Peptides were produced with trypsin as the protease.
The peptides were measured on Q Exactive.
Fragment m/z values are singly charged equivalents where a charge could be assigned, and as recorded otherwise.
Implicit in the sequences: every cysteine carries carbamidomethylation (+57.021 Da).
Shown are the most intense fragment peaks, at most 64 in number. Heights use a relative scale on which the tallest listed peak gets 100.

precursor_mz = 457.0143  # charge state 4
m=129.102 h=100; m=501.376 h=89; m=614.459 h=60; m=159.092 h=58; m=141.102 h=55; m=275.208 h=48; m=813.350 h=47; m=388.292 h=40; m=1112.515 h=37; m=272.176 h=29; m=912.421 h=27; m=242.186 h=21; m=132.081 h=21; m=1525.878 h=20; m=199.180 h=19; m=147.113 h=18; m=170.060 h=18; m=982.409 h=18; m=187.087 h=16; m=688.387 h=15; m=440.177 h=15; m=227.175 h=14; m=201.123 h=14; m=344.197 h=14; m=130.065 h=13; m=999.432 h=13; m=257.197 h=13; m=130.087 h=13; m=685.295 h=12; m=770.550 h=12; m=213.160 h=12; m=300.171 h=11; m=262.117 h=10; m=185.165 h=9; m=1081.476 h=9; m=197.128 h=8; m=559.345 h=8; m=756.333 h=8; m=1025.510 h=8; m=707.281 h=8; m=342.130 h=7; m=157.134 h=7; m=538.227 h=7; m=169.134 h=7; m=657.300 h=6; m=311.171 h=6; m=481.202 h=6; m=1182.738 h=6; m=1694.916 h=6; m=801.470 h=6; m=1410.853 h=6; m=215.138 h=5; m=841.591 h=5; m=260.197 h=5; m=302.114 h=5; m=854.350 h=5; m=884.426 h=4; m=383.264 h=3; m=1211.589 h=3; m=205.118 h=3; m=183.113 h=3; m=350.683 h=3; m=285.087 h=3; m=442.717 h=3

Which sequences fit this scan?
#1 LWDLDHGFAGVILIKK, 0.99

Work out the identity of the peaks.
* 147.113 = y1
* 275.208 = y2
* 388.292 = y3
* 501.376 = y4
* 614.459 = y5
* 770.550 = y7
* 841.591 = y8
* 1182.738 = y11
* 1410.853 = y13
* 1525.878 = y14
* 300.171 = b2
* 1112.515 = b10
* 1211.589 = b11
* 129.102 = y1-H2O
* 130.087 = y1-NH3
* 257.197 = y2-H2O
* 1694.916 = y15-NH3
* 272.176 = a2
* 185.165 = int VI-CO
* 199.180 = int IL-CO
* 213.160 = int VI
* 227.175 = int IL
* 242.186 = int IK
* 302.114 = int WD
* 383.264 = int GVIL
* 481.202 = int DLDH
* 159.092 = W immonium

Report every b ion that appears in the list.
b2, b10 and b11.